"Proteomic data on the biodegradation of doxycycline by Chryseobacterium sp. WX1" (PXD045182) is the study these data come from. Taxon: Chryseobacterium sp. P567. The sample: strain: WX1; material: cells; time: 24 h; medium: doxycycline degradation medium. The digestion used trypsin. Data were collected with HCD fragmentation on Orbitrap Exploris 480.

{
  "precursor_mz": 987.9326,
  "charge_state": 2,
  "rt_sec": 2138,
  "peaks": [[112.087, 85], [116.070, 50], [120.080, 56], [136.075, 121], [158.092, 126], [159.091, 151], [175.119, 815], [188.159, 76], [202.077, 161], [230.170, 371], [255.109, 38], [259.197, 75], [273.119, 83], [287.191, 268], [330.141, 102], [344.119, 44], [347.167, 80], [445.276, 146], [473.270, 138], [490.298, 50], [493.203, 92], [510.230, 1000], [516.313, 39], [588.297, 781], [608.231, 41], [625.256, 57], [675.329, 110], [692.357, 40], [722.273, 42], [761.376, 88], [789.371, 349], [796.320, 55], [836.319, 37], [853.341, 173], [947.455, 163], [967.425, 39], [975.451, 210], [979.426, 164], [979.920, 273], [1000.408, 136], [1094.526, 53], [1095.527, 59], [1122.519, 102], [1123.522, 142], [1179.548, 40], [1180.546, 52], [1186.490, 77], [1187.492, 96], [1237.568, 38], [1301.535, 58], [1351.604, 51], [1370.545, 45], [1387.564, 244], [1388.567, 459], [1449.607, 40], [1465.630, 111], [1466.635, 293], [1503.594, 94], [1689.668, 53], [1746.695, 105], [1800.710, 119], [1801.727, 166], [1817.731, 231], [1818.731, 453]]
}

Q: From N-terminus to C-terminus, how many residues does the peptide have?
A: Peptide length = 15 residues.

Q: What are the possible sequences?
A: (tmt)-GWDSNWFGGNDYGDR - 0.99

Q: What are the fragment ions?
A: y1 +R = 175.119 | y3 +GD = 347.167 | y4 +Y = 510.230 | y5 +D = 625.256 | y7 +GN = 796.320 | y8 +G = 853.341 | y9 +F = 1000.408 | y10 +W = 1186.490 | y12 +SN = 1387.564 | b1 +(tmt)-G = 287.191 | b2 +W = 473.270 | b3 +D = 588.297 | b4 +S = 675.329 | b5 +N = 789.371 | b6 +W = 975.451 | b7 +F = 1122.519 | b8 +G = 1179.548 | b11 +GND = 1465.630 | y1-NH3 = 158.092 | y2-NH3 = 273.119 | y3-NH3 = 330.141 | y4-NH3 = 493.203 | y5-NH3 = 608.231 | y6-NH3 = 722.273 | y8-NH3 = 836.319 | y12-NH3 = 1370.545 | a1 = 259.197 | a2 = 445.276 | a5 = 761.376 | a6 = 947.455 | a7 = 1094.526 | precursor-NH3²⁺ = 979.426 | internal GGND = 344.119 | imm. R-NH3 = 112.087 | imm. F = 120.080 | imm. Y = 136.075 | imm. W = 159.091 | tag ion = 230.170 | precursor-NH3²⁺ 13C = 979.920 | a7 13C = 1095.527 | b7 13C = 1123.522 | b8 13C = 1180.546 | y10 13C = 1187.492

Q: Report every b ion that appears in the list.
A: b1, b2, b3, b4, b5, b6, b7, b8 and b11.

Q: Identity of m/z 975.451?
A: Ion: b6. m/z: 975.451. Corresponds to the first 6 residues (GWDSNW), charge 1+.

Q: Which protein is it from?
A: Small ribosomal subunit protein uS3 (rpsC, A0A1Z3W7F5, Chryseobacterium indologenes), residues 17 to 31 (shared; other genes: 1).